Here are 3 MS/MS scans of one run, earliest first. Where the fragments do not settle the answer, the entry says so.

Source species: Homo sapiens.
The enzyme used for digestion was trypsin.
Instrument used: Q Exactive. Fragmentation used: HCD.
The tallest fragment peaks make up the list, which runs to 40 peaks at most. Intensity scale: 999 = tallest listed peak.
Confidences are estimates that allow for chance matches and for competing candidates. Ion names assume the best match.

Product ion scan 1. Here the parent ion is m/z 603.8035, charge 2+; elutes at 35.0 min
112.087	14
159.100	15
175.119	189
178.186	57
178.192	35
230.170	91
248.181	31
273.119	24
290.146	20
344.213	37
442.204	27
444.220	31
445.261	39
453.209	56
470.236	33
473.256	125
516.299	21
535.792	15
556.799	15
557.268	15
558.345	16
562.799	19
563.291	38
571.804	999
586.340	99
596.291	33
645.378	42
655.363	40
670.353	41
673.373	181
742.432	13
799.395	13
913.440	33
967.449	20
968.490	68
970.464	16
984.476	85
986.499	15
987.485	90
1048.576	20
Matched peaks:
  175.119 y1 +R
  290.146 y2 +D
  344.213 b1 +[+229.1629]-N
  473.256 b2 +E
  586.340 b3 +L
  673.373 b4 +S
  273.119 y2-NH3
  470.236 y4-CH4SO
  557.268 y5-CH4SO
  670.353 y6-CH4SO
  799.395 y7-CH4SO
  655.363 b4-H2O
  968.490 b7-CH4SO
  445.261 a2
  558.345 a3
  645.378 a4
  571.804 parent-CH4SO 2+
  112.087 imm(R-NH3)
  230.170 cleaved tag
Assignment: [+229.1629]-NELSPM[+15.9949]DR 0.85
Intensity explained: 75% | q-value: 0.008 | Protein: Hormone-sensitive lipase (LIPE, Q05469) | Residues the ladder does not order: P5-M6

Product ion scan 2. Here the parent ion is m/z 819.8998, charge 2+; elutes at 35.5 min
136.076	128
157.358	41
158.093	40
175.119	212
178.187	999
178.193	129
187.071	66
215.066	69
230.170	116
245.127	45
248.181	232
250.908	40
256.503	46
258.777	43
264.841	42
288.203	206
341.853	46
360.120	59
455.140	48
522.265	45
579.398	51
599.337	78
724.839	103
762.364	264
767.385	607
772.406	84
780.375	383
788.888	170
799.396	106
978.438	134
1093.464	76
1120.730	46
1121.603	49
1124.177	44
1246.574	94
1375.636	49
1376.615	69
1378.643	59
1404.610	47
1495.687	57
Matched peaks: no ion series assigned
Assignment: unidentified

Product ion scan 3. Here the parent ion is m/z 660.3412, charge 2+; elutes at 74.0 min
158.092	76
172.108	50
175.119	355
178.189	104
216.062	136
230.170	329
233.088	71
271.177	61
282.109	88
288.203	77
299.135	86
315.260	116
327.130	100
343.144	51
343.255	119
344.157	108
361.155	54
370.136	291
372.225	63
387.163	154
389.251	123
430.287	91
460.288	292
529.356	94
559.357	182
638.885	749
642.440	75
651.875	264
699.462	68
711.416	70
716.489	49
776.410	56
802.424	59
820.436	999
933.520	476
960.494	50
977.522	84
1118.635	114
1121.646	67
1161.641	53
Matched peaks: no ion series assigned
Assignment: no confident match